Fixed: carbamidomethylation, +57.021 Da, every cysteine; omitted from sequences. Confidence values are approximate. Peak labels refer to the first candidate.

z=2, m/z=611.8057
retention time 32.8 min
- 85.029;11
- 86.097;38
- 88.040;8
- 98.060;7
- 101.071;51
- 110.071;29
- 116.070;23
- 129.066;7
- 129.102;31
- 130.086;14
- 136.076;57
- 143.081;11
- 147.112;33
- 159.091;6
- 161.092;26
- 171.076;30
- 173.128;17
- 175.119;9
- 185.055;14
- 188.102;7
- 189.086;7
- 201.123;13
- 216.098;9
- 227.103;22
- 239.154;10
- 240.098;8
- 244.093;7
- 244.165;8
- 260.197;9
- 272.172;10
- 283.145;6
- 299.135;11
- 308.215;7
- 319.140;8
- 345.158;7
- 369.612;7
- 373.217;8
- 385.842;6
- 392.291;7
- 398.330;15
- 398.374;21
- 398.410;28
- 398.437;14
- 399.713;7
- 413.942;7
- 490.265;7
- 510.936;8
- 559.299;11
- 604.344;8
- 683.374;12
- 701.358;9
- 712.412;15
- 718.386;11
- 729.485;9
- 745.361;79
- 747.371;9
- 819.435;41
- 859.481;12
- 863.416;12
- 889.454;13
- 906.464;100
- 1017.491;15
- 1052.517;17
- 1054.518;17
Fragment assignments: imm. L/I (86.10), imm. Q (101.07), y1-H2O (129.10), y1-NH3 (130.09), y1 (147.11), imm. W (159.09), a2 (161.09), b2-H2O (171.08), b2 (189.09), y2 (260.20), b3-H2O (299.14), internal-TGW (345.16), y5 (604.34), y6-NH3 (701.36), y6 (718.39), y7 (819.44), y8 (906.46), y9-NH3 (1017.49)
Top candidate: STQSTNTGWIK (99%)
PTMs: none
Theoretical neutral mass: 1221.5990 Da
Precursor error: -1.7 ppm
Cleavages seen: 7 of 10
Measured neutral mass: 1221.597 Da

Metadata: Sample origin: Schistosoma mansoni. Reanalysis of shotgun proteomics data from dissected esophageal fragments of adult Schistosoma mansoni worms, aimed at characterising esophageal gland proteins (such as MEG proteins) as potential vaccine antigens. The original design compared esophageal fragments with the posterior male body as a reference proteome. Protease used: trypsin. The instrument was Q Exactive HF.